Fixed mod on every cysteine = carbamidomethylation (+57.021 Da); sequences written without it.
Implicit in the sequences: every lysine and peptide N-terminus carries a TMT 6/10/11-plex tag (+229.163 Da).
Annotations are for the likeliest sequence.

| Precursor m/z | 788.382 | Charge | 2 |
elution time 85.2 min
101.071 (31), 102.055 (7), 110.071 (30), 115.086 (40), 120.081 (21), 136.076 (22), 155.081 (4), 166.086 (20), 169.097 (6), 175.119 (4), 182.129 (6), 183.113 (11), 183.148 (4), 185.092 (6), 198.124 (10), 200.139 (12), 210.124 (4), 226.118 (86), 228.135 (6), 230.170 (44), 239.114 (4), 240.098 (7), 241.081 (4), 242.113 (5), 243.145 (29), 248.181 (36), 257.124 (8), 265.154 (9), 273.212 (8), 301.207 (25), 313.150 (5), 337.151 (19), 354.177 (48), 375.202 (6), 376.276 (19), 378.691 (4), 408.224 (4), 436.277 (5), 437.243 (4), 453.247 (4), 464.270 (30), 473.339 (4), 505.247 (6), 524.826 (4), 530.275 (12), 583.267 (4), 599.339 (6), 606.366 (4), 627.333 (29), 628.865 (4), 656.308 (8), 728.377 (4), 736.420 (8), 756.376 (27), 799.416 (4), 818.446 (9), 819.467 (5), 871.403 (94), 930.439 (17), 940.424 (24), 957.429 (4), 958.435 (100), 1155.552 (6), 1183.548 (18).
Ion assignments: 166.086 [y1+ +F], 265.154 [y2+ +V], 301.207 [b1+ +A], 464.270 [b2+ +Y], 627.333 [b3+ +Y], 756.376 [b4+ +E], 871.403 [b5+ +D], 958.435 [b6+ +S], 1183.548 [b8+ +PQ], 375.202 [y3-H2O+], 940.424 [b6-H2O+], 273.212 [a1+], 436.277 [a2+], 599.339 [a3+], 728.377 [a4+], 930.439 [a6+], 1155.552 [a8+], 185.092 [internal SP], 198.124 [internal PQ-CO], 200.139 [internal QV-CO], 226.118 [internal PQ], 228.135 [internal QV], 257.124 [internal QQ], 313.150 [internal SPQ], 354.177 [internal PQQ], 453.247 [internal PQQV], 101.071 [immonium Q], 102.055 [immonium E], 120.081 [immonium F], 136.076 [immonium Y], 230.170 [intact tag]
First choice: AYYEDSPQQVF (secure, 99%)
PTMs: only the fixed ones | Formula: C70[13C]4H103N14[15N]O23 | Source protein: Complement C3 (C3, Q2UVX4) | Protein's organism: Bos taurus | Observed mass: 1574.749 Da | Peptide ends: one end was not made by the enzyme

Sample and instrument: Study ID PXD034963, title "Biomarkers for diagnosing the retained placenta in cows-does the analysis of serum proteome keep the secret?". This one is from Bos taurus. Sample details: material: serum; time: 12-24 h after calving; mixed groups: retained placenta and physiologic puerperium samples plus pooled internal standard. The sample was digested using trypsin. The measurements were made on Q Exactive.